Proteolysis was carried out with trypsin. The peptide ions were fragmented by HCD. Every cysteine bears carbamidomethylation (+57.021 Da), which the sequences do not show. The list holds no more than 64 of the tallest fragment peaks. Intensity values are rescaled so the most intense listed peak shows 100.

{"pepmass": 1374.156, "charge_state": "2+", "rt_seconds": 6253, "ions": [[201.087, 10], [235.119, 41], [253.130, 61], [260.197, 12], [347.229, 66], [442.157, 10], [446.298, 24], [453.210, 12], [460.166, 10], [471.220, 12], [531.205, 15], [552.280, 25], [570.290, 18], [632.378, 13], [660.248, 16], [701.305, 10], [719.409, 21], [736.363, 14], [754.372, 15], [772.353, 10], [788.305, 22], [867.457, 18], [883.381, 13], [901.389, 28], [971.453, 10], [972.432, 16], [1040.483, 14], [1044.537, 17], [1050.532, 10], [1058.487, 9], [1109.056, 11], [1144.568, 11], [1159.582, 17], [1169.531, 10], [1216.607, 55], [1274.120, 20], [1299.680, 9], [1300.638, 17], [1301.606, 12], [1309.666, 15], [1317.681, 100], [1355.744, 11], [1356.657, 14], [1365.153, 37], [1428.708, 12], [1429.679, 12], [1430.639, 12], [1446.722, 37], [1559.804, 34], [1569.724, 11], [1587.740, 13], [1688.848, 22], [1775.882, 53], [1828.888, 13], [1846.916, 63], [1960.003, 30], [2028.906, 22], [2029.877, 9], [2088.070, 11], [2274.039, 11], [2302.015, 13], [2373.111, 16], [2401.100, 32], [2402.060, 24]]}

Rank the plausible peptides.
AEDSGAEQLASEIEPSREESWVSIK
Match confidence: firm

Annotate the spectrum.
y11 at 1317.681 | y3 at 347.229 | y16 at 1846.916 | y22++ at 1216.607 | y15 at 1775.882 | y12 at 1446.722 | precursor-H2O++ at 1365.153 | y13 at 1559.804 | b22 at 2401.100 | y17 at 1960.003 | b9 at 901.389 | y4 at 446.298 | b19 at 2028.906 | b8 at 788.305 | y14 at 1688.848 | y6 at 719.409 | y23++ at 1274.120 | y18++ at 1044.537 | b10 at 972.432 | b7 at 660.248 | b6 at 531.205 | y5 at 632.378 | b9-H2O at 883.381 | b21 at 2302.015 | y16-H2O at 1828.888 | y12-H2O at 1428.708 | b14 at 1430.639 | y2 at 260.197 | y19++ at 1109.056 | y18 at 2088.070 | y20++ at 1144.568 | b5 at 460.166 | b5-H2O at 442.157 | b2 at 201.087 | y11-H2O at 1299.680

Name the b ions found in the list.
b2, b5, b6, b7, b8, b9, b10, b14, b19, b21 and b22.

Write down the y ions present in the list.
y2, y3, y4, y5, y6, y11, y12, y13, y14, y15, y16, y17, y18, y19, y20, y22 and y23.

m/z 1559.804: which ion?
m/z 1559.804 is y13: the last 13 residues (IEPSREESWVSIK), charge 1+.

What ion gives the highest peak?
It is y11 at m/z 1317.681: the last 11 residues (PSREESWVSIK), charge 1+.